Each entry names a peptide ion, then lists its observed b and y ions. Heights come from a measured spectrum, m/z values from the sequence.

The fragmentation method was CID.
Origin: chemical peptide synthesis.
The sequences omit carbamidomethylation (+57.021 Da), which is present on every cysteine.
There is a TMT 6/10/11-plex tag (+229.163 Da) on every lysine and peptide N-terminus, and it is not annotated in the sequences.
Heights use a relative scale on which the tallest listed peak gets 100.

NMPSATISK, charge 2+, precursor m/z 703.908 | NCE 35
344.213 49 b(1)
376.276 9 y(1)
463.308 25 y(2)
475.254 63 b(2)
532.305 3 y(8)++
572.306 3 b(3)
576.392 9 y(3)
659.338 7 b(4)
677.440 14 y(4)
730.376 7 b(5)
748.477 5 y(5)
831.423 9 b(6)
835.509 6 y(6)
932.561 100 y(7)
944.507 9 b(7)
1031.539 5 b(8)
1063.602 15 y(8)

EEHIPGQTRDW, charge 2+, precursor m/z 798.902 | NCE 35
359.213 11 b(1)
488.255 20 b(2)
510.769 1 b(7)++
577.273 3 y(4)
625.314 53 b(3)
639.344 15 b(9)++
696.857 65 b(10)++
705.331 4 y(5)
738.398 66 b(4)
762.353 4 y(6)
835.451 1 b(5)
859.406 100 y(7)
892.473 2 b(6)
972.490 12 y(8)
1020.531 2 b(7)
1109.549 19 y(9)
1238.591 10 y(10)

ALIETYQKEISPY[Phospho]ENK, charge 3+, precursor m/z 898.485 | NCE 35
301.207 4 b(1)
376.276 7 y(1)
414.291 8 b(2)
480.225 5 y(5)++
490.319 8 y(2)
523.742 1 y(6)++
527.375 8 b(3)
619.361 3 y(3)
656.418 9 b(4)
703.426 17 b(8)++
757.466 5 b(5)
767.948 74 b(9)++
823.434 8 y(9)++
824.490 90 b(10)++
862.391 7 y(4)
868.006 100 b(11)++
887.463 9 y(10)++
920.529 4 b(6)
959.444 50 y(5)
968.995 4 y(11)++
1019.519 8 y(12)++
1038.047 2 b(13)++
1046.476 40 y(6)
1048.588 11 b(7)
1084.040 3 y(13)++
1102.568 6 b(14)++
1140.582 7 y(14)++
1159.560 13 y(7)
1197.124 7 y(15)++
1288.602 1 y(8)
1534.888 1 b(9)
1647.972 2 b(10)
1735.004 2 b(11)

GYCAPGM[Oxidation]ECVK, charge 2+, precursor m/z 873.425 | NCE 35
287.192 6 b(1)
376.276 32 y(1)
450.255 16 b(2)
456.230 1 y(5)++
475.344 9 y(2)
533.267 2 y(7)++
610.286 55 b(3)
635.375 32 y(3)
681.323 100 b(4)
730.333 3 y(10)++
764.417 22 y(4)
778.376 2 b(5)
835.397 6 b(6)
911.453 2 y(5)
968.474 6 y(6)
982.432 6 b(7)
1065.527 69 y(7)
1111.475 13 b(8)
1136.564 13 y(8)
1271.506 5 b(9)
1296.595 10 y(9)
1370.574 13 b(10)
1459.658 3 y(10)

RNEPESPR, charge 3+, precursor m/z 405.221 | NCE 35
175.119 5 y(1)
193.639 5 b(1)++
244.627 1 y(4)++
250.661 19 b(2)++
272.172 7 y(2)
293.153 14 y(5)++
315.182 100 b(3)++
357.674 6 y(6)++
359.204 25 y(3)
363.708 2 b(4)++
386.271 17 b(1)
414.696 5 y(7)++
428.230 22 b(5)++
471.746 21 b(6)++
488.246 7 y(4)
520.272 9 b(7)++
585.299 84 y(5)
629.357 1 b(3)
714.342 3 y(6)

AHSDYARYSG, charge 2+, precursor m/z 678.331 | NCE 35
301.207 10 b(1)
326.135 1 y(3)
402.198 5 b(5)++
438.266 9 b(2)
482.236 2 y(4)
515.767 27 b(7)++
525.298 4 b(3)
528.231 6 y(9)++
553.273 4 y(5)
597.299 9 b(8)++
640.325 100 b(4)
640.815 29 b(9)++
716.336 99 y(6)
803.389 5 b(5)
831.363 5 y(7)
874.426 7 b(6)
918.395 12 y(8)
1055.454 20 y(9)

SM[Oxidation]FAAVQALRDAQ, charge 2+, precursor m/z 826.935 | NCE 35
660.868 20 b(10)++
718.382 100 b(11)++
753.380 40 b(5)
971.527 20 y(9)